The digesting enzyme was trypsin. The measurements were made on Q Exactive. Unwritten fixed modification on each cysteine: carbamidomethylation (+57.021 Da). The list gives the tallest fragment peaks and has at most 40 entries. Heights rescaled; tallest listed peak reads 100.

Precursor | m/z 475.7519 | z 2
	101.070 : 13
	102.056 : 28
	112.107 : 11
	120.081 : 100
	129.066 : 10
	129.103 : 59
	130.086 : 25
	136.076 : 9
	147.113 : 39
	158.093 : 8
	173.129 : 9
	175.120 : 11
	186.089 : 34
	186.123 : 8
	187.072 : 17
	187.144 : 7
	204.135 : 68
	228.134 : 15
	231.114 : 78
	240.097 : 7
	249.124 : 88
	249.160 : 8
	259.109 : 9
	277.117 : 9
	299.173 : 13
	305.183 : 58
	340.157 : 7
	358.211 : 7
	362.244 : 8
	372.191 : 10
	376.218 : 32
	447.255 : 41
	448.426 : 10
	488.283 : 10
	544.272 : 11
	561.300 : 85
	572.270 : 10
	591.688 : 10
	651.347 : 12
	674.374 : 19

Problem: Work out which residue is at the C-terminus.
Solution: It is lysine (K).

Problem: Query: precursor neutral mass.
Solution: It is 949.489 Da, since (m/z − 1.00728) × 2 gives that value.

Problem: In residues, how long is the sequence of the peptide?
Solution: 9 amino acid residues.

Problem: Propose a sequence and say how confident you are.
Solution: EFINAATGK
Confidence: almost certain
Competing matches: nothing close

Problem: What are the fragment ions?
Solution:
mz,ion
102.056,a1
120.081,imm. F
129.103,y1-H2O
130.086,y1-NH3
147.113,y1
158.093,internal NA-CO
186.089,internal NA
186.123,y2-H2O
204.135,y2
228.134,internal IN
249.124,a2
259.109,b2-H2O
277.117,b2
299.173,internal INA
305.183,y3
358.211,y4-H2O
372.191,b3-H2O
376.218,y4
447.255,y5
544.272,y6-NH3
561.300,y6